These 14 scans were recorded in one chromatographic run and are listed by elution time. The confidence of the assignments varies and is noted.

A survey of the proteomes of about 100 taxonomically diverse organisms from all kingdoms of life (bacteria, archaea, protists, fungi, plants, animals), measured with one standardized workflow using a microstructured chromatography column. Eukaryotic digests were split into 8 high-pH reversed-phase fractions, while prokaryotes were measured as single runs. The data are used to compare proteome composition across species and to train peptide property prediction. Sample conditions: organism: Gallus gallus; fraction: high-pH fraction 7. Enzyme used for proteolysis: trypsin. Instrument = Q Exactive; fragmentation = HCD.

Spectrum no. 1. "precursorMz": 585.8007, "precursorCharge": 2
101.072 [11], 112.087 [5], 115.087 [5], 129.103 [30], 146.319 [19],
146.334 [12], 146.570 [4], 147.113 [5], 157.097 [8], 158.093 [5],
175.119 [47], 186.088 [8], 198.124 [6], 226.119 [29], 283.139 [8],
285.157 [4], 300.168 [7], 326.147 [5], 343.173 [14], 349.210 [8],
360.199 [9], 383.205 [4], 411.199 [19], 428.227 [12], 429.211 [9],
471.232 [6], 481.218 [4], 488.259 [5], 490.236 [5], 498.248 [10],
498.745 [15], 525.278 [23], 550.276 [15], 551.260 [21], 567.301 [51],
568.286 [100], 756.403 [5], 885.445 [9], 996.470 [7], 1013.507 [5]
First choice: GVQENGHVTTK picked at isotope +1
Confidence in the match: 99%
Monoisotopic mass: 1168.5836 Da | Intensity explained: 24%
Interpreted peaks: y1 (147.11); y3 (349.21); y7 (756.40); y8 (885.45); y9 (1013.51); b2 (157.10); b3 (285.16); b8 2+ (411.20); y9-NH3 (996.47); y9-H2O 2+ (498.25); y9-NH3 2+ (498.75); a2 (129.10); imm. Q (101.07)

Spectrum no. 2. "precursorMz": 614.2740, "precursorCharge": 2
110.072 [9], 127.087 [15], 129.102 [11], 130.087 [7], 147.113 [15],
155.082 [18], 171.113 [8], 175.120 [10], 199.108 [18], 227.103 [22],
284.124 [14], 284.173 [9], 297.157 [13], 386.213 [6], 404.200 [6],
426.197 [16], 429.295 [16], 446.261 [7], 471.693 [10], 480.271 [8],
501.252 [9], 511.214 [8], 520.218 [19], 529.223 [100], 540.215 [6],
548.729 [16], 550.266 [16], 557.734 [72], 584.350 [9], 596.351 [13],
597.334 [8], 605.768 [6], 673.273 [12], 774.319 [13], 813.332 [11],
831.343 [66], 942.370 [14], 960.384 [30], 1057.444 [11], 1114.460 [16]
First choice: IGPEGTDNC[Carbamidomethyl]HK
Confidence in the match: 99%
Monoisotopic mass: 1226.5350 Da | Precursor error: -1.3 ppm | Intensity explained: 78%
Interpreted peaks: y1 (147.11); y2 (284.17); y5 (673.27); y6 (774.32); y7 (831.34); y8 (960.38); y9 (1057.44); y9 2+ (529.22); y10 (1114.46); y10 2+ (557.73); b2 (171.11); y1-H2O (129.10); y1-NH3 (130.09); y7-H2O (813.33); y8-H2O (942.37); y8-H2O 2+ (471.69); y9-H2O 2+ (520.22); y10-H2O 2+ (548.73); precursor-NH3 2+ (605.77); internal-GP-CO (127.09); internal-GP (155.08); internal-PE-CO (199.11); internal-PE (227.10); internal-GPE (284.12); imm. H (110.07)

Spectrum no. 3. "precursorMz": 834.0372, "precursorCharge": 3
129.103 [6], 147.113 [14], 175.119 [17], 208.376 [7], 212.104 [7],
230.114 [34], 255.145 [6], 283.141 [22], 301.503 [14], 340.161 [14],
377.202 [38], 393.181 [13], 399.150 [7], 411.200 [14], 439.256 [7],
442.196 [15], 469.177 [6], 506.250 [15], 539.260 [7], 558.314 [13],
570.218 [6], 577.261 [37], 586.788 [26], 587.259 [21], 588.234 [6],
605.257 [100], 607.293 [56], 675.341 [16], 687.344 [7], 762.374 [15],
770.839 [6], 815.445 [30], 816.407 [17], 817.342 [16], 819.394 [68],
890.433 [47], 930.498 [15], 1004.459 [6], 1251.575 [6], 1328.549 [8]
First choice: GGPAGAQSN[Deamidated]SSGGAGGGGPGQAGSGGGAGSAAK
Confidence in the match: 70%
Also possible: other, probability 30%
Interpreted peaks: y1 (147.11); y9 (675.34); y10 (762.37); y11 (819.39); y12 (890.43); y15 2+ (586.79); b3 (212.10); b4 (283.14); b5 (340.16); b6 (411.20); b7 (539.26); b18 (1328.55); y1-H2O (129.10); a4 (255.15); internal-SAA (230.11)

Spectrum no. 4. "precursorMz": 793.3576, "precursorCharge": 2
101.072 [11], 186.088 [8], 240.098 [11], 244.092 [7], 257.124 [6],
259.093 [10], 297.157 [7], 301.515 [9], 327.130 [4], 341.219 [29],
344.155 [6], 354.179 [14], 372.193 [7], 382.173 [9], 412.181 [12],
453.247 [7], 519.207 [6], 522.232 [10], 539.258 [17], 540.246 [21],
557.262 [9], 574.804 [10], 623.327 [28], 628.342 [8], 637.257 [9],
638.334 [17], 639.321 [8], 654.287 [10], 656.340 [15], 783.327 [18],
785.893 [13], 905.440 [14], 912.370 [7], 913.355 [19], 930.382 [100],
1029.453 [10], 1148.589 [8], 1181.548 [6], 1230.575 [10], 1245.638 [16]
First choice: GQGGVSAVPEGQQN[Deamidated]EQ
Confidence in the match: 35%
Also possible: GQGGVSAVPEGQQNEQ[Deamidated], probability 35%; GQGGVSAVPEGQQ[Deamidated]NEQ, probability 15%; other, probability 15%
Interpreted peaks (first sequence): y4 (519.21); y8 (930.38); y9 (1029.45); b2 (186.09); b8 (656.34); y2-NH3 (259.09); y8-H2O (912.37); y8-NH3 (913.36); b5-NH3 (382.17); b7-H2O (539.26); b7-NH3 (540.25); b8-H2O (638.33); a8 (628.34); internal-QN[Deamidated] (244.09); internal-QQ (257.12); internal-PEGQ (412.18); imm. Q (101.07)

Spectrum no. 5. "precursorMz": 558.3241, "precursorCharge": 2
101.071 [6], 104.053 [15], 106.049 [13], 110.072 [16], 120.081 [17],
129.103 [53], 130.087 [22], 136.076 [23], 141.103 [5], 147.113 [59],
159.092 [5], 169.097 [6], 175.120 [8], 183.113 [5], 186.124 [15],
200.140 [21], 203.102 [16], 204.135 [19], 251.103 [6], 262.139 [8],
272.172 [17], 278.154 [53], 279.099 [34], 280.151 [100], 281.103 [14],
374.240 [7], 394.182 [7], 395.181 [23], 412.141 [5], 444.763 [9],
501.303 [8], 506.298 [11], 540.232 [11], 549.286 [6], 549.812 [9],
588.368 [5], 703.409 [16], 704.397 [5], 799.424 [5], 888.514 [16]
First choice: NLK[Carbamidomethyl]DTLGLGK
Confidence in the match: 75%
Also possible: other, probability 25%
Interpreted peaks: y1 (147.11); y2 (204.14); y4 (374.24); y6 (588.37); y8 (888.51); y8 2+ (444.76); y9 2+ (501.30); b7 (799.42); y1-H2O (129.10); y1-NH3 (130.09); y2-H2O (186.12); a2 (200.14); precursor-NH3 2+ (549.81)

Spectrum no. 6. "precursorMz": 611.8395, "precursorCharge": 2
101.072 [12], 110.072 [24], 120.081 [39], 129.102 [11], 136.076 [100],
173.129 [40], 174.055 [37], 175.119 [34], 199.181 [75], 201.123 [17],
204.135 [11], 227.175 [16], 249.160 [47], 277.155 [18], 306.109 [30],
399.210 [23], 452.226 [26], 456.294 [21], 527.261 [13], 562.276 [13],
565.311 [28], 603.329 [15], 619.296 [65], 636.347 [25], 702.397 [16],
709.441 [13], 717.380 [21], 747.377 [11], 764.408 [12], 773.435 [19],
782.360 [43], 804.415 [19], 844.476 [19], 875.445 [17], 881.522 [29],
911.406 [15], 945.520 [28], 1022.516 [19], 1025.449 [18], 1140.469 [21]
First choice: LYTAAVM[Oxidation]PALR picked at isotope +1
Confidence in the match: 99%
Monoisotopic mass: 1220.6587 Da | Intensity explained: 34%
Interpreted peaks: y1 (175.12); y4 (456.29); y5 (603.33); y6 (702.40); y7 (773.44); y8 (844.48); y9 (945.52); b2 (277.16); y7-CH4SO (709.44); y9-CH4SO (881.52); a2 (249.16); imm. Y (136.08)

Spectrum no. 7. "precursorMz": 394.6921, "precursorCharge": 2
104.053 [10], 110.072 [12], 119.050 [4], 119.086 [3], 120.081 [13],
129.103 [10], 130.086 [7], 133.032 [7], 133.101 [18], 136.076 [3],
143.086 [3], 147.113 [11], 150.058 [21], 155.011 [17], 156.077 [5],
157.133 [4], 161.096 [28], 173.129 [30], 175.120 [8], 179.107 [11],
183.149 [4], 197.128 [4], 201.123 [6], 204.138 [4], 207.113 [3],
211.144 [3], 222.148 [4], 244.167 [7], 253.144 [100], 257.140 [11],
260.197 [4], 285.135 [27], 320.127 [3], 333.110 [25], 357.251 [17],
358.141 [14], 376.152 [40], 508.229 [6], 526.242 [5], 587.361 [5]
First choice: HFPGSLM
Confidence in the match: 55%
Also possible: other, probability 45%
Interpreted peaks: y1 (150.06); b2 (285.14); b5 (526.24); b5-H2O (508.23); a2 (257.14); imm. M (104.05); imm. H (110.07); imm. F (120.08)

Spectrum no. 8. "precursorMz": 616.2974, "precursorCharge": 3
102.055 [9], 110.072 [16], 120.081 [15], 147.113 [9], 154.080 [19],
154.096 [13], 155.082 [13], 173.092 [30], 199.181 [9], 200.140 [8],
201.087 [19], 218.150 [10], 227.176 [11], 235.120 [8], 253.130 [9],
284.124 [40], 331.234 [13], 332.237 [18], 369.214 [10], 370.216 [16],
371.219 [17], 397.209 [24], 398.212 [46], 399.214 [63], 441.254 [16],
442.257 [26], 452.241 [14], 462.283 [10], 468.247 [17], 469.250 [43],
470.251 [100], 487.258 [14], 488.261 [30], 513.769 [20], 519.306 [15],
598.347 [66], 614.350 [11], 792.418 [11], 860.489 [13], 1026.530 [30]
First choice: AEEDFGAVPHSFVFHR picked at isotope +2
Confidence in the match: 40%
Also possible: other, probability 60%
Interpreted peaks: y6 (792.42); y8 (1026.53); y8 2+ (513.77); b2 (201.09); a2 (173.09); imm. E (102.06); imm. H (110.07); imm. F (120.08)

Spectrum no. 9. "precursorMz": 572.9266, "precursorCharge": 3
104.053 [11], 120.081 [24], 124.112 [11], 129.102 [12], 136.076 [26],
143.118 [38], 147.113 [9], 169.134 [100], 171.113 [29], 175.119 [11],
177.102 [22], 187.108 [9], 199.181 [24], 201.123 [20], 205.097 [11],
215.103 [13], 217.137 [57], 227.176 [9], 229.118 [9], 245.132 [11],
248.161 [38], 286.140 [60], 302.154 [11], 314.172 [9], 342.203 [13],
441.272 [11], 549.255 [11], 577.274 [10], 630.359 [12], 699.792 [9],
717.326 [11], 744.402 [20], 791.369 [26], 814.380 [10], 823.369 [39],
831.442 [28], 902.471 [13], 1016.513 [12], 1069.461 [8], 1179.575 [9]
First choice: unknown

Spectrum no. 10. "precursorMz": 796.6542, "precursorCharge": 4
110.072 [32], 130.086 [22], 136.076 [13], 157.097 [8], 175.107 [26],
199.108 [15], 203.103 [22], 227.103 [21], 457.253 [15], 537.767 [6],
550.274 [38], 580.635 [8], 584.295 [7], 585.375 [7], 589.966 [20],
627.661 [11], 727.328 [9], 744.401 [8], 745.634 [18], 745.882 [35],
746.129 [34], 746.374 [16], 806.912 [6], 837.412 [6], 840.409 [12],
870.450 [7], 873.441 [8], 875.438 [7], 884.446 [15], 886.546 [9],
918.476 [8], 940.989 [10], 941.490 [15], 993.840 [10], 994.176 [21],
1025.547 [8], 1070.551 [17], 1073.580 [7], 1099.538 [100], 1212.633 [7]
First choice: TTPEGSELNIPHVVAWTHIPEETSVPQGR picked at isotope +2
Confidence in the match: 85%
Also possible: other, probability 15%
Monoisotopic mass: 3180.5840 Da | Intensity explained: 69%
Interpreted peaks: y4 (457.25); y7 (744.40); y8 (873.44); y10 (1099.54); y10 2+ (550.27); y11 (1212.63); y19 2+ (1070.55); y23 3+ (870.45); y25 3+ (918.48); y27 3+ (993.84); y27 4+ (745.63); b2 (203.10); a2 (175.11); internal-TP (199.11); internal-PE (227.10); imm. H (110.07); y27 4+ iso1 (745.88); y27 4+ iso2 (746.13); y27 4+ iso3 (746.37); y27 3+ iso1 (994.18)

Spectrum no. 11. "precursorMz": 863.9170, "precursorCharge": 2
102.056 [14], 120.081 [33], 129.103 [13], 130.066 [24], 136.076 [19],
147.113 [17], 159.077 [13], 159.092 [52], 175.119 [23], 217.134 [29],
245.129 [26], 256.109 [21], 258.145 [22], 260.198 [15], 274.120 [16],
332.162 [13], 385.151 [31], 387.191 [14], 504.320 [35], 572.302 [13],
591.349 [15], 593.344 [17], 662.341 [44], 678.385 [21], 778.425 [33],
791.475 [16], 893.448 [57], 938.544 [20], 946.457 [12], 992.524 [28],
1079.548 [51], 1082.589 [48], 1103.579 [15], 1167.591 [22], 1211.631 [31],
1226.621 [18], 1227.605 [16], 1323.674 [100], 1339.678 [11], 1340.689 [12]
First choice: WSEPFSVDNAGTFIR picked at isotope +1
Confidence in the match: 99%
Monoisotopic mass: 1724.8158 Da | Intensity explained: 60%
Interpreted peaks: y1 (175.12); y5 (593.34); y7 (778.43); y8 (893.45); y9 (992.52); y10 (1079.55); y11 (1226.62); y12 (1323.67); y12 2+ (662.34); b2 (274.12); b2-H2O (256.11); b3-H2O (385.15); internal-GT (159.08); internal-PF-CO (217.13); internal-PF (245.13); internal-PFS (332.16); imm. E (102.06); imm. F (120.08); imm. W (159.09)

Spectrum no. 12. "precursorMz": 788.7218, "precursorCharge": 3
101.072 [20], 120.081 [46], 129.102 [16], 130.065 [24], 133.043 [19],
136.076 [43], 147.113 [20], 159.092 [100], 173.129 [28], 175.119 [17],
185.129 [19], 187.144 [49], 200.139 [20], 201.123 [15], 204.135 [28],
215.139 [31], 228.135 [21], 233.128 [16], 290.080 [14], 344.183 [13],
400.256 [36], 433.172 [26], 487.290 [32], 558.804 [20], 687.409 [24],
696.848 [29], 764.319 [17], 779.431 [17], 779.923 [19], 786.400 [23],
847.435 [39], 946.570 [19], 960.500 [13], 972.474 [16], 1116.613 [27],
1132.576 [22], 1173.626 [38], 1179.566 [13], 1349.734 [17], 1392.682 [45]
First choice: TLEVTNQWPYGDIC[Carbamidomethyl]SISPVGK
Confidence in the match: 99%
Monoisotopic mass: 2363.1467 Da | Precursor error: -1.3 ppm | Intensity explained: 64%
Interpreted peaks: y1 (147.11); y2 (204.14); y4 (400.26); y5 (487.29); y7 (687.41); y8 (847.44); y11 (1132.58); y13 (1392.68); y13 2+ (696.85); b2 (215.14); b3 (344.18); b7 (786.40); b8 (972.47); y1-H2O (129.10); a2 (187.14); internal-VT-CO (173.13); internal-VT (201.12); internal-PYGD (433.17); imm. Q (101.07); imm. C(cam) (133.04); imm. Y (136.08); imm. W (159.09)

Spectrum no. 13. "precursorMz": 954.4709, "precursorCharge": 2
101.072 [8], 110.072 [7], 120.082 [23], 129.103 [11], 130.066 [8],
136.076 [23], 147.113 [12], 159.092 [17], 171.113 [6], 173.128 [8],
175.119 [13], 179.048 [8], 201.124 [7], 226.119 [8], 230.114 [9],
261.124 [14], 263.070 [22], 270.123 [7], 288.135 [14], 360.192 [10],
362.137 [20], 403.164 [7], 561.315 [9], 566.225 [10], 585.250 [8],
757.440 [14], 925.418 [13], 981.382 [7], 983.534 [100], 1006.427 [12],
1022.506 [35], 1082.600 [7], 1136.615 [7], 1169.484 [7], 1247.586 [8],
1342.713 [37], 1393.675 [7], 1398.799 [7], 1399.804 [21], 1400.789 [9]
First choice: WTYDPYVPEPVPW[Trp->Kynurenin]VR
Confidence in the match: 85%
Also possible: other, probability 15%
Monoisotopic mass: 1906.9254 Da | Precursor error: +1.0 ppm | Intensity explained: 50%
Interpreted peaks: y1 (175.12); y4 (561.32); y6 (757.44); y8 (983.53); y9 (1082.60); y11 (1342.71); b2 (288.14); b4 (566.23); b7 (925.42); b2-H2O (270.12); internal-PY (261.12); internal-PYV (360.19); imm. Y (136.08); imm. W (159.09)

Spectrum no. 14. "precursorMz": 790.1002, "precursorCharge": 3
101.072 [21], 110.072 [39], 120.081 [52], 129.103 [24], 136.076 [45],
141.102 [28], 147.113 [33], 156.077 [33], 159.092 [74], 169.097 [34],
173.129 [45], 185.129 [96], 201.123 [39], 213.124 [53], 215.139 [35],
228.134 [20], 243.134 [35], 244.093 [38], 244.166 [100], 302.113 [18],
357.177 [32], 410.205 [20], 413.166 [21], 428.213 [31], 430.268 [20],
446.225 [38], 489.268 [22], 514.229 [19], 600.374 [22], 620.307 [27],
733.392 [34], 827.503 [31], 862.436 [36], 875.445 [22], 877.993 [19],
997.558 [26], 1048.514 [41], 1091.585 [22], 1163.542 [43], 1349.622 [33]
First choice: SSSLAPAPSQTLEATVQVAVSVPK picked at isotope +1
Confidence in the match: 90%
Monoisotopic mass: 2366.2693 Da | Intensity explained: 27%
Interpreted peaks: y1 (147.11); y2 (244.17); y4 (430.27); y6 (600.37); y8 (827.50); b5 (446.23); y1-H2O (129.10); b3-H2O (244.09); b4-H2O (357.18); b5-H2O (428.21); imm. Q (101.07)